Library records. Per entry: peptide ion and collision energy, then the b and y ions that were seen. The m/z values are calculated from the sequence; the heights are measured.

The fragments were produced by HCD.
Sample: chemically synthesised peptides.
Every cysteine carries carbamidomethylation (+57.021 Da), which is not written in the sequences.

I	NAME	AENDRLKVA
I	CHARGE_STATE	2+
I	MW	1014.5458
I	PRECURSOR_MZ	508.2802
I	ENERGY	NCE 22
189.123 : 187 (y2+)
201.087 : 78 (b2+)
315.130 : 8 (b3+)
317.218 : 20 (y3+)
408.240 : 101 (y7++)
414.222 : 214 (b7++)
430.157 : 32 (b4+)
430.302 : 8 (y4+)
463.756 : 999 (b8++)
472.762 : 68 (y8++)
586.258 : 15 (b5+)
586.404 : 41 (y5+)
699.342 : 60 (b6+)
701.430 : 14 (y6+)
815.473 : 73 (y7+)
827.437 : 286 (b7+)
END

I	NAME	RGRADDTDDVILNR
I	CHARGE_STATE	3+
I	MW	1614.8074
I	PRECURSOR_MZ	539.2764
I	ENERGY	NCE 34
175.119 : 240 (y1+)
185.619 : 44 (b3++)
214.130 : 9 (b2+)
221.138 : 15 (b4++)
258.169 : 15 (y4++)
278.651 : 622 (b5++)
289.162 : 64 (y2+)
336.165 : 999 (b6++)
370.231 : 9 (b3+)
386.688 : 41 (b7++)
402.246 : 212 (y3+)
444.202 : 518 (b8++)
501.715 : 879 (b9++)
515.330 : 306 (y4+)
551.250 : 335 (b10++)
556.295 : 13 (b5+)
607.792 : 271 (b11++)
614.398 : 361 (y5+)
664.334 : 107 (b12++)
721.355 : 94 (b13++)
729.425 : 295 (y6+)
730.360 : 56 (y13++)
844.452 : 52 (y7+)
945.500 : 304 (y8+)
1060.527 : 133 (y9+)
1175.554 : 10 (y10+)
END

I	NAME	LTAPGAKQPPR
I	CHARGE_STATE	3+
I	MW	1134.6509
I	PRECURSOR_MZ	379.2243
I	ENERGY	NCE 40
175.119 : 422 (y1+)
215.139 : 82 (b2+)
272.172 : 149 (y2+)
313.193 : 70 (y5++)
348.711 : 37 (y6++)
369.224 : 999 (y3+)
377.222 : 161 (y7++)
425.748 : 754 (y8++)
461.267 : 42 (y9++)
497.283 : 477 (y4+)
625.378 : 265 (y5+)
696.415 : 248 (y6+)
753.437 : 800 (y7+)
850.489 : 381 (y8+)
END

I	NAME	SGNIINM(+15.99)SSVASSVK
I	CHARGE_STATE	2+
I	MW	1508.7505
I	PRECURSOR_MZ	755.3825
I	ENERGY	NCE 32
145.061 : 89 (b2+)
147.113 : 93 (y1+)
246.181 : 35 (y2+)
259.104 : 999 (b3+)
333.213 : 101 (y3+)
372.188 : 579 (b4+)
420.245 : 193 (y4+)
485.272 : 78 (b5+)
491.282 : 219 (y5+)
513.250 : 41 (y10++)
590.351 : 106 (y6+)
677.383 : 116 (y7+)
764.415 : 332 (y8+)
911.450 : 190 (y9+)
1025.493 : 752 (y10+)
1138.577 : 498 (y11+)
1251.661 : 43 (y12+)
END

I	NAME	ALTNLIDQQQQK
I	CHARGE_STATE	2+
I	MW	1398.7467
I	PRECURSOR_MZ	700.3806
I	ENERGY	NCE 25
147.113 : 164 (y1+)
185.128 : 335 (b2+)
275.171 : 149 (y2+)
286.176 : 180 (b3+)
387.691 : 2 (y6++)
400.219 : 244 (b4+)
403.230 : 158 (y3+)
444.233 : 11 (y7++)
500.775 : 44 (y8++)
513.303 : 563 (b5+)
531.289 : 174 (y4+)
557.796 : 78 (y9++)
608.320 : 321 (y10++)
626.387 : 158 (b6+)
659.347 : 231 (y5+)
664.862 : 28 (y11++)
741.414 : 37 (b7+)
774.374 : 999 (y6+)
869.473 : 29 (b8+)
887.458 : 919 (y7+)
997.531 : 30 (b9+)
1000.542 : 215 (y8+)
1114.585 : 175 (y9+)
1125.590 : 28 (b10+)
1215.633 : 143 (y10+)
1253.648 : 25 (b11+)
END